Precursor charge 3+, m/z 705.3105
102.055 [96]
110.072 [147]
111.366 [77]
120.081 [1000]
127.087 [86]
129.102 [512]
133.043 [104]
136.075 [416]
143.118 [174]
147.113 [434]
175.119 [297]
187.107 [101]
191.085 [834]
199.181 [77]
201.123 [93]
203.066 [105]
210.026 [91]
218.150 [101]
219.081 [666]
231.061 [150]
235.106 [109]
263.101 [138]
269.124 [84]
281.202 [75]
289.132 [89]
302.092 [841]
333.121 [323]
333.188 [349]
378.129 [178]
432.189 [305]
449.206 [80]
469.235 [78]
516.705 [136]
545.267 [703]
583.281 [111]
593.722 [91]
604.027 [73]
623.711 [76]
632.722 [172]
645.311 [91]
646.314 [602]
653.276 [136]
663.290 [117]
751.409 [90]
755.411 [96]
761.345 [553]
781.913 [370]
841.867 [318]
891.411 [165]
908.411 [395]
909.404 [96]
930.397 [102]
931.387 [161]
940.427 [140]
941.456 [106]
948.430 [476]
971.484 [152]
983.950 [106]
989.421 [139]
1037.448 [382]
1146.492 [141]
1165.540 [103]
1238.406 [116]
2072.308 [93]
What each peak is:
175.12: y1
333.19: y3
545.27: y5
646.31: y6
761.35: y7
908.41: y8
1037.45: y9
1165.54: y10
583.28: y10^2
663.29: y11^2
841.87: y14^2
891.41: y15^2
948.43: y16^2
983.95: y17^2
219.08: b2
333.12: b3
432.19: b4
269.12: b3-CH4SO
191.09: a2
203.07: internal DS
235.11: internal FD-CO
263.10: internal FD
289.13: internal C[+57.0215]K
102.06: imm E
120.08: imm F
133.04: imm C(cam)
Hits:
#1 M[+15.9949]ANVEDLC[+57.0215]KEFDTPDSAR - 99%
Calculated mass: 2112.9092 Da | Error: +0.2 ppm | Cleavages seen: 13 of 17 | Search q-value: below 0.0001 | From protein: Probable nucleolar protein 5-2 (NOP5-2, Q9MAB3) | Observed mass: 2112.910 Da | Order not fixed by the main ion series: E5-L7, P14-D15, S16-A17

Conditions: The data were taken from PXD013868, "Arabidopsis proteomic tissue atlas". The sample was prepared from Arabidopsis thaliana. Conditions of this sample: strain: Columbia-0; genotype: wild type. Cleaved with trypsin. MS2 spectra: HCD, acquired on Q Exactive HF.